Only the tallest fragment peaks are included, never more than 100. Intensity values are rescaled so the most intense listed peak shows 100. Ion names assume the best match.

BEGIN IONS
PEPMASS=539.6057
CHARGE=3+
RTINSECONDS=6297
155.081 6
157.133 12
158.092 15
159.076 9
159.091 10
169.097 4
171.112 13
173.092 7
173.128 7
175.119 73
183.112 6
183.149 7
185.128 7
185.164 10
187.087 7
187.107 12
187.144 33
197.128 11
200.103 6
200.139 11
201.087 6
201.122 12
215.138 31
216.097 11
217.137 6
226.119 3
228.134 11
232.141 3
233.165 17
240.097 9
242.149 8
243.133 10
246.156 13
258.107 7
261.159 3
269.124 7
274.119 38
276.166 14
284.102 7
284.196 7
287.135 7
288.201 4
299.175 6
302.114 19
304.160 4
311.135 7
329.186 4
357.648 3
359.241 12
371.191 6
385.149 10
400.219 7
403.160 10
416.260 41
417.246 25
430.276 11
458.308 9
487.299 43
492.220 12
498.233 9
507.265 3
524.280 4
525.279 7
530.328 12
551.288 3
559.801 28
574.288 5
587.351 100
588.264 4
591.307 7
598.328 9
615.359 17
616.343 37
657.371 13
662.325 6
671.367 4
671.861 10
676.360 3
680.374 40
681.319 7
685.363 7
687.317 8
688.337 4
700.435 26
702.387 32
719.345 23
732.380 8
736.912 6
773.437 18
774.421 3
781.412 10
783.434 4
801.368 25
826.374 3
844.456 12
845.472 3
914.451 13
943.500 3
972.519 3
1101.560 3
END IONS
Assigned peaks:
m/z 175.119: y1
m/z 487.299: y5
m/z 416.260: y4
m/z 274.119: a2
m/z 702.387: y7
m/z 302.114: b2
m/z 773.437: y8
m/z 615.359: y6
m/z 158.092: y1-NH3
m/z 246.156: y2
m/z 359.241: y3
m/z 844.456: y9
m/z 403.160: b3
m/z 159.091: imm W
m/z 385.149: b3-H2O
m/z 598.328: y6-NH3
m/z 498.233: b4-H2O
m/z 242.149: AGL internal
m/z 284.102: b2-H2O
m/z 287.135: ASQ internal
m/z 269.124: ASQ-H2O internal
m/z 685.363: y7-NH3
m/z 371.191: LEQ internal
m/z 1101.560: y11
m/z 826.374: b7-H2O
m/z 972.519: y10
m/z 551.288: y11^2+
Possible peptides:
1. DWTLEQAASQAGLAR (prob. 99%)
Formula: C69H109N21O24; Monoisotopic mass: 1615.7954 Da; Mass error: -0.1 ppm; Cleavages seen: 13 of 14; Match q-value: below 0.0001; Residues whose order the peaks leave open: D1-W2

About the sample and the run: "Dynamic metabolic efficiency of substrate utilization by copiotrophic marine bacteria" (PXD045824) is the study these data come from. Species listed for the study: Alteromonas macleodii and Ruegeria pomeroyi DSS-3. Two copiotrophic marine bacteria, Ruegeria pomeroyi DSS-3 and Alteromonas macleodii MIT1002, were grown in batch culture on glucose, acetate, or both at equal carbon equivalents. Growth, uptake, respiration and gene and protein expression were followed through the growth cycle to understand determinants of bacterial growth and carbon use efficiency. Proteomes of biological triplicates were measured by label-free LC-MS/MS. Sample conditions: strain: DSS-3; material: cells; medium: acetate. Enzyme used for proteolysis: trypsin. MS/MS acquired on Orbitrap Fusion.